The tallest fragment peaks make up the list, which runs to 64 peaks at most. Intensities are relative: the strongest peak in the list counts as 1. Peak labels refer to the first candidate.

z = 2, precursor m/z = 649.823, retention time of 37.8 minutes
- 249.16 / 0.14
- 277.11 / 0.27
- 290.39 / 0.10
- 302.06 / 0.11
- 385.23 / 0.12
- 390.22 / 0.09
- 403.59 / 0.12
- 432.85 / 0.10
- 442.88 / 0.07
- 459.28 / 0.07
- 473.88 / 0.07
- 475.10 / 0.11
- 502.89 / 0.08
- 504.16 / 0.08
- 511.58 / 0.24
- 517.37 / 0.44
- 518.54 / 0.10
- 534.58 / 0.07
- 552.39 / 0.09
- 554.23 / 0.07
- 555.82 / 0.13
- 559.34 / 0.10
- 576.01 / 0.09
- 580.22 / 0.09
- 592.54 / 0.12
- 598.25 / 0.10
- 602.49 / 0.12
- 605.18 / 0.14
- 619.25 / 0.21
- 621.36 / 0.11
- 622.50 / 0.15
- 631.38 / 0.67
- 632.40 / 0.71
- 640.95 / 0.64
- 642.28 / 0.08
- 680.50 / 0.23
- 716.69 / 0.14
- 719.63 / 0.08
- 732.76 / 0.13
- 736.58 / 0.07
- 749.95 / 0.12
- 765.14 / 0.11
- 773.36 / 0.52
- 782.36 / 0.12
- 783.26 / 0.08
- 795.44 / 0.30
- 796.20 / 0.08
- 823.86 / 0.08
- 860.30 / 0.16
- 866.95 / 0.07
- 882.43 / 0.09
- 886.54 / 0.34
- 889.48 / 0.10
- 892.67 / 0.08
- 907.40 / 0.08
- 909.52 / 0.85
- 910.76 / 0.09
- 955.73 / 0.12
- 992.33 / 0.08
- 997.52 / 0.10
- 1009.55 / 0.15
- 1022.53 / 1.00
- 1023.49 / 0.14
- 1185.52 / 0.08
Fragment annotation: [(249.16, "a2"), (277.11, "b2"), (390.22, "b3"), (502.89, "y8-18^2"), (517.37, "y4"), (518.54, "y4 isotope"), (619.25, "b5"), (640.95, "prec-18^2"), (680.50, "y5"), (782.36, "b6"), (795.44, "y6"), (909.52, "y7"), (1009.55, "b8"), (1022.53, "y8"), (1023.49, "y8 isotope"), (1185.52, "y9")]
Call: LYINDYNLDR
P(correct): 0.99
Chemical formula: C58H87N15O19; Theoretical neutral mass: 1297.6303 Da; Explained intensity: 42%; Bond coverage: 7 of 9; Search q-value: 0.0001; Precursor neutral mass: 1297.631 Da; Stretches of unproven order: N7-L8, D9-R10

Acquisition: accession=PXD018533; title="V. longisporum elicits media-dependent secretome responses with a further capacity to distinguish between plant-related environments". Sample source (organism): Verticillium longisporum. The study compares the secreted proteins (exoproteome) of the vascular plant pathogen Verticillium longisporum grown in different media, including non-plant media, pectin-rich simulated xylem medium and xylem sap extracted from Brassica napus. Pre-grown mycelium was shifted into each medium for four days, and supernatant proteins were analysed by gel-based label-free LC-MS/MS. The proteins were cleaved with trypsin. Instrument: LTQ Orbitrap Velos; fragmentation: CID. MS2 resolution: low (0.5 m/z tolerance).